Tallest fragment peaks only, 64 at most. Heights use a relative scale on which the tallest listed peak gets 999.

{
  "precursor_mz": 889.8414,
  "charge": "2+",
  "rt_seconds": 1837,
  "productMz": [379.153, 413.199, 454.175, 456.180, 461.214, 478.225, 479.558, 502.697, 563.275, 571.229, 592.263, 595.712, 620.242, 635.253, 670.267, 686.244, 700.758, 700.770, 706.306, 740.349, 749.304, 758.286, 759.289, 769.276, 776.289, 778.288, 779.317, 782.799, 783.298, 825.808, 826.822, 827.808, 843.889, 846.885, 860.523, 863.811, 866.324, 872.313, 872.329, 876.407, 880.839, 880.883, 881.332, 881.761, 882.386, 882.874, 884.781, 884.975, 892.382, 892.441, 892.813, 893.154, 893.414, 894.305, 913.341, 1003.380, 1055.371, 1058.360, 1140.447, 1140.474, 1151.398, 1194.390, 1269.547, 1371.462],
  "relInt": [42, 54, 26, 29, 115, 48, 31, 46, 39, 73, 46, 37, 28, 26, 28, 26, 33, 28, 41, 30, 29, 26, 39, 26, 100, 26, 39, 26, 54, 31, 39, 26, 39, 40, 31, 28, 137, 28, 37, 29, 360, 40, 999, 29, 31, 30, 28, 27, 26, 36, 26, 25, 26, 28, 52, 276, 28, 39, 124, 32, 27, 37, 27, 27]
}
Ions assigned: 379.15: b3; 478.23: y4; 592.26: y5; 635.25: y10^2+; 686.24: b11-17^2+; 700.77: y11^2+; 706.31: y6; 758.29: b6-18; 759.29: b6-17; 776.29: b6; 825.81: y13^2+; 866.32: y7; 880.84: p-18^2+; 881.33: p-17^2+; 913.34: b7; 1003.38: y8; 1055.37: b8-18; 1140.45: y9; 1371.46: b11-17
Call: QSYMEHHC(cam)NNSTDR
Confidence: 99%
PTMs: carbamidomethylation on C8
Elemental formula: C69H103N25O27S2
Calculated mass: 1777.6897 Da
Error: -12.0 ppm
Backbone bonds with an ion: 9 of 13
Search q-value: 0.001
Precursor neutral mass: 1777.668 Da
Peptide ends: one end was not made by the enzyme

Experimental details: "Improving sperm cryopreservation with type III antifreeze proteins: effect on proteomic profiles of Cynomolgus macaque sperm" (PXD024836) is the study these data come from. Sample details: organism: Macaca fascicularis; material: sperm. The enzyme used for digestion was trypsin. The instrument was timsTOF Pro.